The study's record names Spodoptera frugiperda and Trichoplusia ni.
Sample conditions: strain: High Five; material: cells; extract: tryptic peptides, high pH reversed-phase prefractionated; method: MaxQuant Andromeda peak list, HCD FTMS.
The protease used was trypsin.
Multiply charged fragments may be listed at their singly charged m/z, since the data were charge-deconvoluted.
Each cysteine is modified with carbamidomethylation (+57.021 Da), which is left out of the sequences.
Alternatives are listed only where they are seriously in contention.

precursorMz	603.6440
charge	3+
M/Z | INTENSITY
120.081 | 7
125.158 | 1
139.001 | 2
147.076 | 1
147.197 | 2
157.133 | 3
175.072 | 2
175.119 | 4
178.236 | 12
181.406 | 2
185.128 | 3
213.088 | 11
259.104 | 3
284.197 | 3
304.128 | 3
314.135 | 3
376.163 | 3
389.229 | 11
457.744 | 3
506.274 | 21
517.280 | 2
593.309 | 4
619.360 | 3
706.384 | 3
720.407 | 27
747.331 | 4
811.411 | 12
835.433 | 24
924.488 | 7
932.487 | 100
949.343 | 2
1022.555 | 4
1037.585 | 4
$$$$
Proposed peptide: SSFANSGLLPDTILW[Dioxidation]R
Assignment confidence: tentative
Measured neutral mass: 1807.910 Da
Assignments:
120.081 → immonium F
147.076 → a2
175.072 → b2
175.119 → y1
213.088 → int(PD)
259.104 → int(NSG)
284.197 → int(GLL)
304.128 → b3-H2O
314.135 → int(PDT)
376.163 → y2-NH3
457.744 → y7-H2O++
506.274 → y3
619.360 → y4
720.407 → y5
747.331 → b8-NH3
835.433 → y6
932.487 → y7